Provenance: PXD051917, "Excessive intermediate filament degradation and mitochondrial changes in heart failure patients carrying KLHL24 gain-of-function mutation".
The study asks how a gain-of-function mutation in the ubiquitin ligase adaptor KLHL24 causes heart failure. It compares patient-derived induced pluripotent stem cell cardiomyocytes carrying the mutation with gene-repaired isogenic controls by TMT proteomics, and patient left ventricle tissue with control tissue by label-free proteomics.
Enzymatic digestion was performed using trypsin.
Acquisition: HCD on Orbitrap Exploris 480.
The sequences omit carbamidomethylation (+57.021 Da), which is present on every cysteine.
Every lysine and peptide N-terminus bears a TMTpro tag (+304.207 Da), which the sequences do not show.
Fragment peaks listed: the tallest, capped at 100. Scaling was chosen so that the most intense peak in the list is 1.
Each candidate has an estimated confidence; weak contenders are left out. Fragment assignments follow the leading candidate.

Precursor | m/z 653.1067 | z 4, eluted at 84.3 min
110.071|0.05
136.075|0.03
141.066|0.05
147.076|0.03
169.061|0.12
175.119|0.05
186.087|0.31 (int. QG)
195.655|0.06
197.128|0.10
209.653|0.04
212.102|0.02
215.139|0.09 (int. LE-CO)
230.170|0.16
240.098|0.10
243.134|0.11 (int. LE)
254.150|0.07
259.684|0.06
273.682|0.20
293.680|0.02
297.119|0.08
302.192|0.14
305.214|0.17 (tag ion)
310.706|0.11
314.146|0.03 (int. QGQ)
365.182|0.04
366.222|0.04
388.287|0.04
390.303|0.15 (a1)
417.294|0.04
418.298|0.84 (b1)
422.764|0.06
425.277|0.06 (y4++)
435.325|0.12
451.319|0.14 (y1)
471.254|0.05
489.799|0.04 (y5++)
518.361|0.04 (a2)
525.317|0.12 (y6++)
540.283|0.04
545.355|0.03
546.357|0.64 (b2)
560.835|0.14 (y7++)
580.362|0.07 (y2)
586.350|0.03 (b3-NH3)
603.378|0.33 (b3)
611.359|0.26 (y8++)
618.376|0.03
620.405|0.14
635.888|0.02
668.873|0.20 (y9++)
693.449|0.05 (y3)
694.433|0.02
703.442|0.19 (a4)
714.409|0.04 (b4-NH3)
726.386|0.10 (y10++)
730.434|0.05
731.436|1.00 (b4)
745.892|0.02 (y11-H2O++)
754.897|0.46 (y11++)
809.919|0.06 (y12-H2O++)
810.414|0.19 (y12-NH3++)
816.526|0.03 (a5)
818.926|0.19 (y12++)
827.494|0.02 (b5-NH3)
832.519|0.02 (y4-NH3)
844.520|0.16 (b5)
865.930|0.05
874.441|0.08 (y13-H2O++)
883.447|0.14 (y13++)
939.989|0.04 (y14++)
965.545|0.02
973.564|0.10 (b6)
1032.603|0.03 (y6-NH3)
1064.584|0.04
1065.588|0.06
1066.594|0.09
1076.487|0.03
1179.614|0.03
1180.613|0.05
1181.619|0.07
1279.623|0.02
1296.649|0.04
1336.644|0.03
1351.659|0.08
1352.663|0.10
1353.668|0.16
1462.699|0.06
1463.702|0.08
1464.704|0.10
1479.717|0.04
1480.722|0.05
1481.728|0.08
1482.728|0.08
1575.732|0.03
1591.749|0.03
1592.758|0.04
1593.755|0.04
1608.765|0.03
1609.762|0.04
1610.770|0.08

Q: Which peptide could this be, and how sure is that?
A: LQGQLEQGDDTAAERLEK (99%)

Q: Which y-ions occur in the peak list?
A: y1, y2, y3, y4, y5, y6, y7, y8, y9, y10, y11, y12, y13 and y14.

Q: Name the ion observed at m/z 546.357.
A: The peak at m/z 546.357 is b2: the first 2 residues (LQ), charge 1+.

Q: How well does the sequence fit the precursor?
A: From the calculated m/z, 653.1061, an error of +0.9 ppm follows.